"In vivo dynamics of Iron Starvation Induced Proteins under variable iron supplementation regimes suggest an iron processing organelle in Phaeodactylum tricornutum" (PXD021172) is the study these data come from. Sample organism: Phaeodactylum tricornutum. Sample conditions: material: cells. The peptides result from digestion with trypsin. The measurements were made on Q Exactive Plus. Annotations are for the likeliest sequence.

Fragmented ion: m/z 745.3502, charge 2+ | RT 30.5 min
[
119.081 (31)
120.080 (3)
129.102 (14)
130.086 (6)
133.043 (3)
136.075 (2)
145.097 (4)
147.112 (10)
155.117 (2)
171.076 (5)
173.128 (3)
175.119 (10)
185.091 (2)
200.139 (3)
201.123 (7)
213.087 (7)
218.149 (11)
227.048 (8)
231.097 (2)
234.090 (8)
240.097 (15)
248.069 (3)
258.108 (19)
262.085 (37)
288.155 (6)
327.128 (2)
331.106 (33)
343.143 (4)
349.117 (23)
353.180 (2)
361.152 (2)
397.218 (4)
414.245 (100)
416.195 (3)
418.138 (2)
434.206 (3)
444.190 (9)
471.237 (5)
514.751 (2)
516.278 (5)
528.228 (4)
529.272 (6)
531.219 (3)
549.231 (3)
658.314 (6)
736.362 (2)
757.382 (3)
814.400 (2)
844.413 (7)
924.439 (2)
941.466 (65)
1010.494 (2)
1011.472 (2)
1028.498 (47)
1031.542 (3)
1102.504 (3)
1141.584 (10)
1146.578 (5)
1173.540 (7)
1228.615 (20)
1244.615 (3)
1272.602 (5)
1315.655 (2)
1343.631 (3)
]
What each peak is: Imm-C(cam) = 133.043, int(SI-CO) = 173.128, y1 = 175.119, int(SP) = 185.091, int(SI) = 201.123, int(DP) = 213.087, a2 = 234.090, int(C(+57.02)S) = 248.069, b2 = 262.085, int(SIS) = 288.155, b3-H2O = 331.106, int(C(+57.02)SI-H2O) = 343.143, b3 = 349.117, int(C(+57.02)SI) = 361.152, y4-NH3 = 397.218, y4 = 414.245, b4-H2O = 444.190, y9++ = 471.237, y10++ = 514.751, int(PSVED) = 528.228, y5 = 529.272, b5-H2O = 531.219, b5 = 549.231, y6 = 658.314, y7 = 757.382, y8 = 844.413, y9-NH3 = 924.439, y9 = 941.466, y10-H2O = 1010.494, y10-NH3 = 1011.472, y10 = 1028.498, y11 = 1141.584, y12 = 1228.615
Top candidate: TC(+57.02)SISPSVEDPAAR
Chance of being right: 0.99
Modifications: carbamidomethylation on C2
Molecular formula: C60H100N18O24S
Explained intensity: 71%
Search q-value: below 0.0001
Neutral mass: 1488.686 Da
Stretches of unproven order: T1-C2, P11-A13